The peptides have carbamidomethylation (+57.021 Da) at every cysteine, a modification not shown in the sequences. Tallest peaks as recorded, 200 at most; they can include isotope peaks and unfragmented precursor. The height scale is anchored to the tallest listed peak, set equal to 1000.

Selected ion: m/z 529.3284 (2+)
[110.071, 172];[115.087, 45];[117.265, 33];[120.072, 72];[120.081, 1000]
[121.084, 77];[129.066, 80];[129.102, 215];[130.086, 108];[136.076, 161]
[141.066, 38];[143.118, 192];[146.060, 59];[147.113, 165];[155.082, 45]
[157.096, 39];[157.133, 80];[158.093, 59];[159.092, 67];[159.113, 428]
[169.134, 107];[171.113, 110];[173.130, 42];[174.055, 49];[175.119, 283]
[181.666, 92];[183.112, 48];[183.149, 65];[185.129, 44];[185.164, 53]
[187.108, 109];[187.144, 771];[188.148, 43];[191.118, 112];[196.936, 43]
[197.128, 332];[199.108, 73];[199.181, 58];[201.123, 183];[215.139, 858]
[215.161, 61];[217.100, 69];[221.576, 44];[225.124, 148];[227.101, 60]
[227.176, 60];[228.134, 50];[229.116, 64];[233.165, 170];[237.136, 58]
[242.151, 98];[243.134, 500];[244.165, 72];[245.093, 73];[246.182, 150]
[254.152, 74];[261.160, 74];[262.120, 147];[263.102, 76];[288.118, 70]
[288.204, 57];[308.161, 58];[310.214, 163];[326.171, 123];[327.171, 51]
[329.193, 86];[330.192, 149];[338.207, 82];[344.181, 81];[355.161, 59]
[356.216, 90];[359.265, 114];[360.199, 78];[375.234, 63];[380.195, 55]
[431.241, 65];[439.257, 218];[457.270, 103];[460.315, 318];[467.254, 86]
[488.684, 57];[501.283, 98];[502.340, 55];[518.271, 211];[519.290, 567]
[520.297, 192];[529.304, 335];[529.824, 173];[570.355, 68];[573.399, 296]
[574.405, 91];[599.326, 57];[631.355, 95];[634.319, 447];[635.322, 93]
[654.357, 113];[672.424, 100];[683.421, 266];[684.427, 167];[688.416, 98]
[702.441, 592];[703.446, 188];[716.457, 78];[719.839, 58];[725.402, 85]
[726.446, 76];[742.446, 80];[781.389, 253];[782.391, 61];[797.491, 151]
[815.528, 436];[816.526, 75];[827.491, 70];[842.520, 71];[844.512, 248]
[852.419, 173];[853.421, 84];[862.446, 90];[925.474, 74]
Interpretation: ELIEITLVK
Posterior probability: 0.99
PTMs: none | Elemental formula: C49H88N10O15 | Precursor error: -0.8 ppm | Measured neutral mass: 1056.642 Da | Order taken from the database: E1-L2
Marked peaks:
129.102,y1-H2O+
130.086,y1-NH3+
147.113,y1+
215.139,a2+
225.124,b2-H2O+
243.134,b2+
246.182,y2+
326.171,internal-EIT-H2O
338.207,b3-H2O+
344.181,internal-EIT
356.216,b3+
359.265,y3+
457.270,internal-IEIT
460.315,y4+
467.254,b4-H2O+
573.399,y5+
574.405,y5+ 13C
702.441,y6+
703.446,y6+ 13C
815.528,y7+
816.526,y7+ 13C

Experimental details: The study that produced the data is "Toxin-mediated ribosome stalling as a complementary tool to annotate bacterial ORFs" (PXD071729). The origin of the sample is Mycobacterium tuberculosis H37Rv. The proteins were cleaved with trypsin. The mass spectrometer was Orbitrap Eclipse.